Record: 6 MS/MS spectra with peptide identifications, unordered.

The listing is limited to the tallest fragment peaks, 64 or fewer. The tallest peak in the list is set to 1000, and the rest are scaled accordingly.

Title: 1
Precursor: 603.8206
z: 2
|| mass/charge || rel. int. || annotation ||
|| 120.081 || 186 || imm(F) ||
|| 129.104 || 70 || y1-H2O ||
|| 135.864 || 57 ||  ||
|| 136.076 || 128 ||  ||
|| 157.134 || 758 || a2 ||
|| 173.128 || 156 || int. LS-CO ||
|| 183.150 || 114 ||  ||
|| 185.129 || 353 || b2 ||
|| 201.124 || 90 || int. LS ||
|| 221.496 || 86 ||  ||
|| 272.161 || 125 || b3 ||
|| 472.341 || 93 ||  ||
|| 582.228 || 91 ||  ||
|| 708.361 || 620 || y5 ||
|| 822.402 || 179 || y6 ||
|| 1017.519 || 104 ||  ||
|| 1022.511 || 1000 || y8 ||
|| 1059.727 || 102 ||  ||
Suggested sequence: ALSLNPFMWK (prob. 90%)
Backbone bonds with an ion: 4 of 9
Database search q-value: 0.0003
Measured neutral mass: 1205.627 Da

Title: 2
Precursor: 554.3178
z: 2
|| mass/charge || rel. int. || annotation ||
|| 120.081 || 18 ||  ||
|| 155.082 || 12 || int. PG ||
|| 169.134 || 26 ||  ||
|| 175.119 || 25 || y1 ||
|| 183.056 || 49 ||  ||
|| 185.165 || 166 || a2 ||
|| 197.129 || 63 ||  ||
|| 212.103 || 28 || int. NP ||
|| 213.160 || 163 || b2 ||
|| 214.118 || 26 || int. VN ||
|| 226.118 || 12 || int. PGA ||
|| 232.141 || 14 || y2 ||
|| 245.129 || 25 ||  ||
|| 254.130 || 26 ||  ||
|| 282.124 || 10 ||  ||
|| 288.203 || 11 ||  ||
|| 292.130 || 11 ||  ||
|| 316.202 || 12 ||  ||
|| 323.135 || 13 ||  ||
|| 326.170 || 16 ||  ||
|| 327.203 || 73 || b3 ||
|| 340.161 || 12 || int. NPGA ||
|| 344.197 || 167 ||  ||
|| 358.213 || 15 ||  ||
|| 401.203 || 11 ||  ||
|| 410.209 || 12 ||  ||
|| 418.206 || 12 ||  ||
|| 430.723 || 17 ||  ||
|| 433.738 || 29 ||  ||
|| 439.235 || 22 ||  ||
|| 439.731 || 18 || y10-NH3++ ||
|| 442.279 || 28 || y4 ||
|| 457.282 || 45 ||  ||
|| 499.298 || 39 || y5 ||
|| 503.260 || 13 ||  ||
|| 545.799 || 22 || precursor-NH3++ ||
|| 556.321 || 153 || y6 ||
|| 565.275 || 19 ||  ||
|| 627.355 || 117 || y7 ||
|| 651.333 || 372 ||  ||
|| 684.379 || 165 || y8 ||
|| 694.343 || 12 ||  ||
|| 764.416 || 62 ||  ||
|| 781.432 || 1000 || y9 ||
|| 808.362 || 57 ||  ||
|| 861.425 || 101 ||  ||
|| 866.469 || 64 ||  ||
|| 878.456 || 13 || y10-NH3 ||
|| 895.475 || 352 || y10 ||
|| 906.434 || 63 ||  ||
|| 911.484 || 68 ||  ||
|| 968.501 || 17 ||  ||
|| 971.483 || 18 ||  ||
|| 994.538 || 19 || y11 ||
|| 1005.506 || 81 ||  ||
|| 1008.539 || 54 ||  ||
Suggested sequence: IVNPGAGGPLGR (prob. 99%)
Backbone bonds with an ion: 10 of 11
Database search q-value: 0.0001
Source protein: Histone-lysine N-methyltransferase 2C-like (LOC113500809, A0A7E5W9Z4)
Measured neutral mass: 1106.621 Da

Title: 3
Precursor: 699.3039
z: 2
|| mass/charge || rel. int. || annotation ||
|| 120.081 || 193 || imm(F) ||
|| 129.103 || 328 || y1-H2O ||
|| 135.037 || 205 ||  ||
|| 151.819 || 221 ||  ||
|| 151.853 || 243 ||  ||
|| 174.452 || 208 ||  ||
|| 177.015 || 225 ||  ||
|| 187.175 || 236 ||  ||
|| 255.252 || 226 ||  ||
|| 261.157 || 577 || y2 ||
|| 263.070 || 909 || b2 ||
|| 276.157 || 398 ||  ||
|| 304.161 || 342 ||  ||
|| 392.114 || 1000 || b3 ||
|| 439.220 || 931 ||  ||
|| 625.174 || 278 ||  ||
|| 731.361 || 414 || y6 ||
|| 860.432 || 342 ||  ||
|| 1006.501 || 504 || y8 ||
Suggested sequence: M(+15.99)DEFQDQVQNK (prob. 90%)
Backbone bonds with an ion: 4 of 10
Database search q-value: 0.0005
Measured neutral mass: 1396.593 Da

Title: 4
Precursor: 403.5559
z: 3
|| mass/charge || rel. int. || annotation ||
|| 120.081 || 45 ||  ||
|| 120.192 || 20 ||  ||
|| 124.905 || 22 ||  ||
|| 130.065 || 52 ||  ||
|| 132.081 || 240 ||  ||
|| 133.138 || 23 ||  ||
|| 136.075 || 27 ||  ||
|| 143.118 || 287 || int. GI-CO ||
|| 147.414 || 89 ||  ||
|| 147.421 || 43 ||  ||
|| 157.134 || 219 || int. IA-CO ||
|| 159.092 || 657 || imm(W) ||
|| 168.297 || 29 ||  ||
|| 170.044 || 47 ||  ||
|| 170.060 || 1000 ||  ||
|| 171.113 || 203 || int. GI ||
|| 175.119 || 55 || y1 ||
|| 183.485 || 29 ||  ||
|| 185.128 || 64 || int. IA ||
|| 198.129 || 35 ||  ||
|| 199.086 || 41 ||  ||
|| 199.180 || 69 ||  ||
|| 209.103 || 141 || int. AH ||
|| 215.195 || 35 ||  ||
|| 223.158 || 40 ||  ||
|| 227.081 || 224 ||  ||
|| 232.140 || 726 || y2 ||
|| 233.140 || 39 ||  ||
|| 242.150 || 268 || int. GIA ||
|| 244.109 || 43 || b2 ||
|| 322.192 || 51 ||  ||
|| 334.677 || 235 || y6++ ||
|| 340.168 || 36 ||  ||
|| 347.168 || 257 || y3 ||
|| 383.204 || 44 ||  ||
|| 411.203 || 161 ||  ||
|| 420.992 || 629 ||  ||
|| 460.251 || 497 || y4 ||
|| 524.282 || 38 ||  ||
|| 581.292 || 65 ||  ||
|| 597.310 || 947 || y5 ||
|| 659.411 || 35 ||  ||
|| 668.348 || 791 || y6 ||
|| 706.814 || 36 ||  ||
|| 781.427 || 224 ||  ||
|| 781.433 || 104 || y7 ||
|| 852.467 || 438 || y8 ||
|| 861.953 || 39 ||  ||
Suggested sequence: WGIAIAHIDGR (prob. 99%)
Backbone bonds with an ion: 9 of 10
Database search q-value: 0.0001
Source protein: Venom dipeptidyl peptidase 4 (LOC113507516, A0A7E5X0F6)
Measured neutral mass: 1207.646 Da

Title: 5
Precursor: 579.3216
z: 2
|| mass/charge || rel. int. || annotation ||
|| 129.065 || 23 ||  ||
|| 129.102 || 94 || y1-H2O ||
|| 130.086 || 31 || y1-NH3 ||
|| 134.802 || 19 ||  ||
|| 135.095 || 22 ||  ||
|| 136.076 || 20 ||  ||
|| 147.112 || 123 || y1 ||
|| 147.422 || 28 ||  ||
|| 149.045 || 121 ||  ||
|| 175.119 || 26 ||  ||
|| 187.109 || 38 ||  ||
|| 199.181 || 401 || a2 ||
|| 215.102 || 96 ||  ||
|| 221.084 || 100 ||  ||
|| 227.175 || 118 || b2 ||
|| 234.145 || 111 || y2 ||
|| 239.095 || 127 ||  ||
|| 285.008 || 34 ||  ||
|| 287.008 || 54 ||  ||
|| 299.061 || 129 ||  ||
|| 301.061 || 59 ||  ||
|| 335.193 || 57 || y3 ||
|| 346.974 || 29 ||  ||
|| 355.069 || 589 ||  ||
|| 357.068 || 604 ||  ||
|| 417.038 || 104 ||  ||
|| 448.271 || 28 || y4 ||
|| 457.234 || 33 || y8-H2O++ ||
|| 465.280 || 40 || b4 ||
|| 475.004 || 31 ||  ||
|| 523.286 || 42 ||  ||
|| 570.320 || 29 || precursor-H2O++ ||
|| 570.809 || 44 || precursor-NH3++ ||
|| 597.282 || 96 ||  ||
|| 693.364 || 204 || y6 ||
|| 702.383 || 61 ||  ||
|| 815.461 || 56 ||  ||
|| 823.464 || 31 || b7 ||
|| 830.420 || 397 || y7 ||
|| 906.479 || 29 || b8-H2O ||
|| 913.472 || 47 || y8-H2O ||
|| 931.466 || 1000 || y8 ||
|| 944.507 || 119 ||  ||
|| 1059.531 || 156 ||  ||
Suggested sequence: LITHNMLTSK (prob. 99%)
Backbone bonds with an ion: 7 of 9
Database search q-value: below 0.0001
Measured neutral mass: 1156.629 Da

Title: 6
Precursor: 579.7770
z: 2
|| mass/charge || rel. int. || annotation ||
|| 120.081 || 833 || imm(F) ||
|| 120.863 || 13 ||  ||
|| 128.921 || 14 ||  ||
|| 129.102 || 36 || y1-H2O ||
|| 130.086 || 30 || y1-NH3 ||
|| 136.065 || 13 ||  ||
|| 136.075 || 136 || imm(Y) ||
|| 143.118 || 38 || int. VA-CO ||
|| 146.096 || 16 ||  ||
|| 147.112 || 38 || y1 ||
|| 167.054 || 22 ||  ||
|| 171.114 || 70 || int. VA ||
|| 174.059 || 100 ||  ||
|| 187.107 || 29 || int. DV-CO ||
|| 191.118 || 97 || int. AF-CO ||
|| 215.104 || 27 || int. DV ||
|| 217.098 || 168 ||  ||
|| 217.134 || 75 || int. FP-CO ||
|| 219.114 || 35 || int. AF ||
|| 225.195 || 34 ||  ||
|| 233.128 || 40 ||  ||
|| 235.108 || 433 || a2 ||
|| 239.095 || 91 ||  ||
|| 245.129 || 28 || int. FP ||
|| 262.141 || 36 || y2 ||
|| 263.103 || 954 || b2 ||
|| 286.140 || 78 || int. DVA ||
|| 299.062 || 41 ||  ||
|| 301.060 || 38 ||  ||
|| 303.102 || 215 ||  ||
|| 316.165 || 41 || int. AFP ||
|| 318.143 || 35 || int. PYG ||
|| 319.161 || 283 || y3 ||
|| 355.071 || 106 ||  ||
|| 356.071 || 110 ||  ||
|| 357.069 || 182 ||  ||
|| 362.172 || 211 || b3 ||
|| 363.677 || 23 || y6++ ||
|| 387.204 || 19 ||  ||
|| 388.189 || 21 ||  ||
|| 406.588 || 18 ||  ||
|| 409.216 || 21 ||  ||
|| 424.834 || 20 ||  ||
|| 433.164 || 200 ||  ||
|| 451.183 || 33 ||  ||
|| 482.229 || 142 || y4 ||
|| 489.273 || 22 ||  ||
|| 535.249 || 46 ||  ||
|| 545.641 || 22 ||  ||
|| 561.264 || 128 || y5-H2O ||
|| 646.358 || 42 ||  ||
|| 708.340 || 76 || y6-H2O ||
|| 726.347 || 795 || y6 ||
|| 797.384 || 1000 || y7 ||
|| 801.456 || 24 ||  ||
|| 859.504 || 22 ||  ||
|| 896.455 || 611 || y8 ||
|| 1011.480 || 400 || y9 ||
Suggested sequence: FDVAFPYGDK (prob. 99%)
Backbone bonds with an ion: 8 of 9
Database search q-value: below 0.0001
Measured neutral mass: 1157.539 Da

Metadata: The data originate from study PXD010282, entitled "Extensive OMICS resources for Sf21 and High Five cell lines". Organisms in this study: Spodoptera frugiperda and Trichoplusia ni. Digestion: trypsin. Processing: isotope clusters collapsed and converted to charge 1; other peaks left as measured.